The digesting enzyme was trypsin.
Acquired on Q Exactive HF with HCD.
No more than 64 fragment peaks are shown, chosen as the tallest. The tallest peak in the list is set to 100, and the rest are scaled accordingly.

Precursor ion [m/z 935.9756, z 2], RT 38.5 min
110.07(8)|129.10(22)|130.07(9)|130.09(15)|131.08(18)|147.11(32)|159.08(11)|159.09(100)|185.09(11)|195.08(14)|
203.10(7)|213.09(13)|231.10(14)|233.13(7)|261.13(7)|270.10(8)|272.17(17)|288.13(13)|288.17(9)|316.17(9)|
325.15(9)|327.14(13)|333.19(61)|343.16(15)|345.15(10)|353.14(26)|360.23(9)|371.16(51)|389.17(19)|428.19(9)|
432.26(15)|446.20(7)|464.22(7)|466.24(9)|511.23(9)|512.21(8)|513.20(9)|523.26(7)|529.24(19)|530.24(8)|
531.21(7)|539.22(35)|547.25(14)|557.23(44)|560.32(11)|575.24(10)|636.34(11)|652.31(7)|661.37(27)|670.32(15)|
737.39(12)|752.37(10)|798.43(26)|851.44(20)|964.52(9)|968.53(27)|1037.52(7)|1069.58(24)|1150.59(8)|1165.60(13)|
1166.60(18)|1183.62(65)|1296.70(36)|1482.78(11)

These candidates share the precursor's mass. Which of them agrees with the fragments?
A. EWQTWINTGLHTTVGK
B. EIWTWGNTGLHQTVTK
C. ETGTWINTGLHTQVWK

The answer is C, ETGTWINTGLHTQVWK. Match counts for b and y ions: 1 for A, 1 for B and 14 for C.

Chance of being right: 99%
Peaks accounted for:
| m/z | ion |
|---|---|
| 147.11 | y1 |
| 333.19 | y2 |
| 432.26 | y3 |
| 560.32 | y4 |
| 661.37 | y5 |
| 798.43 | y6 |
| 968.53 | y8 |
| 1069.58 | y9 |
| 1183.62 | y10 |
| 1296.70 | y11 |
| 1482.78 | y12 |
| 231.10 | b2 |
| 389.17 | b4 |
| 575.24 | b5 |
| 129.10 | y1-18 |
| 130.09 | y1-17 |
| 316.17 | y2-17 |
| 1165.60 | y10-18 |
| 1166.60 | y10-17 |
| 213.09 | b2-18 |
| 270.10 | b3-18 |
| 371.16 | b4-18 |
| 557.23 | b5-18 |
| 670.32 | b6-18 |
| 203.10 | a2 |
| 547.25 | a5 |
| 131.08 | int TG-28 |
| 159.08 | int TG |
| 288.13 | int TW |
| 327.14 | int GTW-18 |
| 345.15 | int GTW |
| 446.20 | int TGTW |
| 466.24 | int HTQV |
| 110.07 | H immonium |
| 159.09 | W immonium |